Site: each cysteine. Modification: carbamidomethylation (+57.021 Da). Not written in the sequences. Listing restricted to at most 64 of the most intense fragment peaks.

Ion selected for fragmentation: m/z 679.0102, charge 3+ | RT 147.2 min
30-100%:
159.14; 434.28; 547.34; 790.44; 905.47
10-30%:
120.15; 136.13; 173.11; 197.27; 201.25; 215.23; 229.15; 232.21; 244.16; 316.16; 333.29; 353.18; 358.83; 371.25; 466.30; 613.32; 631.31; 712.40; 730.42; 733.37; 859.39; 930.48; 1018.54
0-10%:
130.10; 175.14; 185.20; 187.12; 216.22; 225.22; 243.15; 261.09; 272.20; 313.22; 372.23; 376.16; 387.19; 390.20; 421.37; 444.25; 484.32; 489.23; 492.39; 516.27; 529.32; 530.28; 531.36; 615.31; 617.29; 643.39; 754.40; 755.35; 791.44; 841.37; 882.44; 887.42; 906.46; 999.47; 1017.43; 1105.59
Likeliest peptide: ELQLM(ox)VEASLDGWLTTGR - 0.99
Mods: oxidation on M5 | Formula: C88H143N23O30S | Calculated monoisotopic mass: 2034.0092 Da | Share of listed intensity explained: 72% | Bonds covered: 16 of 17 | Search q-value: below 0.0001 | Observed mass: 2034.009 Da | Order not shown by the fragments: E1-L2
Peaks accounted for: 175.14 [y1], 232.21 [y2], 333.29 [y3], 434.28 [y4], 547.34 [y5], 733.37 [y6], 790.44 [y7], 905.47 [y8], 1018.54 [y9], 1105.59 [y10], 243.15 [b2], 371.25 [b3], 484.32 [b4], 631.31 [b5], 730.42 [b6], 859.39 [b7], 930.48 [b8], 1017.43 [b9], 529.32 [y5-18], 530.28 [y5-17], 887.42 [y8-18], 225.22 [b2-18], 353.18 [b3-18], 466.30 [b4-18], 613.32 [b5-18], 712.40 [b6-18], 841.37 [b7-18], 999.47 [b9-18], 215.23 [a2 or y2-17], 316.16 [y3-17 or b5^2], 159.14 [imm W], 791.44 [y7 iso1], 906.46 [y8 iso1]

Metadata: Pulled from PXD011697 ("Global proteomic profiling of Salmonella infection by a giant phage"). The sample: organism: Salmonella enterica serovar Typhimurium; material: cells; medium: M9CA medium with glucose. Protease used: trypsin. MS/MS acquired on Orbitrap Fusion Lumos. Fragment m/z values are accurate only to about 0.5.